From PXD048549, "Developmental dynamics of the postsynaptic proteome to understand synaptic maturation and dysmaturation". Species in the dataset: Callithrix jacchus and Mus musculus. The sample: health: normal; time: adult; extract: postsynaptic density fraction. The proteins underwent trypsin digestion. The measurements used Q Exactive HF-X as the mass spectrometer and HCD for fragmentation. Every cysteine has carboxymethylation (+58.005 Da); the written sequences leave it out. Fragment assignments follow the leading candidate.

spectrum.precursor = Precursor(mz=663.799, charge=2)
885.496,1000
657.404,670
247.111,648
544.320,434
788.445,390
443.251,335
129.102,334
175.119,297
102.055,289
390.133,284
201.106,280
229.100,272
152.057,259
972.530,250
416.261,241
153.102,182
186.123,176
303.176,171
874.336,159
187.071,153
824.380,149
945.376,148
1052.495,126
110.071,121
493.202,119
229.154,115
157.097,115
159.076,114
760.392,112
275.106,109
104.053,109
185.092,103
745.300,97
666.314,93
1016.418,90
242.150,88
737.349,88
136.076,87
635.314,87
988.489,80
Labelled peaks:
104.053 immonium M
129.102 y1-H2O
229.154 y2-NH3
247.111 a2
275.106 b2
390.133 b3
666.314 y6
737.349 y7
824.380 y8
988.489 y10-CH4SO
1052.495 y10
Sequence: CIDLSASAM[+15.9949]DVK
Match confidence: 0.90
Modifications: oxidation on M9 | Theoretical neutral mass: 1325.5843 Da | Protein: Protein piccolo (PCLO, F7GR19) | Position in protein: 2713-2724 | Protein's organism: Callithrix jacchus | Precursor neutral mass: 1325.583 Da | Stretches of unproven order: C1-I2, S7-K12
Apparently also in the isolation window: GKEDEGEEAASPMLQIQR/3 at m/z 663.32, with y1 175.119, b2 186.123, y2 303.176, y3 416.261, y4 544.320, y5 657.404, b7 745.300, y6 788.445, b8 874.336, y7 885.496, b9 945.376, y8 972.530, b10 1016.418